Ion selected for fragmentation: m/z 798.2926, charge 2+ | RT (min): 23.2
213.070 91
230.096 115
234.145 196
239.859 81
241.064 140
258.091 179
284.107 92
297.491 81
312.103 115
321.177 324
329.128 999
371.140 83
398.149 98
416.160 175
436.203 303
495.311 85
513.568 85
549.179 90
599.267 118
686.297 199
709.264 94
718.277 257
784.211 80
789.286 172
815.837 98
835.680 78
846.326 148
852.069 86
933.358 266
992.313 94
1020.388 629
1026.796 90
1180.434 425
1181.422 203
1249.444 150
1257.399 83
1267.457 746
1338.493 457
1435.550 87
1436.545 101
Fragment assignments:
- a(2), 230.096
- y(2), 234.145
- b(2), 258.091
- y(3), 321.177
- b(3), 329.128
- b(4)-H2O, 398.149
- b(4), 416.160
- y(4), 436.203
- y(5), 599.267
- y(6), 686.297
- y(13)-H2O 2+, 709.264
- y(13) 2+, 718.277
- p-H2O 2+, 789.286
- y(7), 846.326
- y(8), 933.358
- y(9), 1020.388
- y(10), 1180.434
- y(11)-H2O, 1249.444
- b(11)-H2O, 1257.399
- y(11), 1267.457
- y(12), 1338.493
- y(13), 1435.550
- y(13) iso1, 1436.545
Suggested sequence: C[+57.0215]PASC[+57.0215]SSC[+57.0215]SYDSSK
Assignment confidence: very strong
Formula: C60H94N18O27S3 | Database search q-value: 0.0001 | Measured neutral mass: 1594.571 Da | Stretches of unproven order: S13-K14

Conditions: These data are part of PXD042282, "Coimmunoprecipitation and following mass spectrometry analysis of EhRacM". The sample was prepared from Entamoeba histolytica HM-1:IMSS. Recorded for this sample: strain: HM-1:IMSS; material: trophozoites; genotype: empty vector (pEhEx-HA mock); treatment: DSP crosslinking; medium: BIS medium; extract: anti-HA co-immunoprecipitation eluate. Cleaved with trypsin. MS used: Orbitrap Fusion Lumos.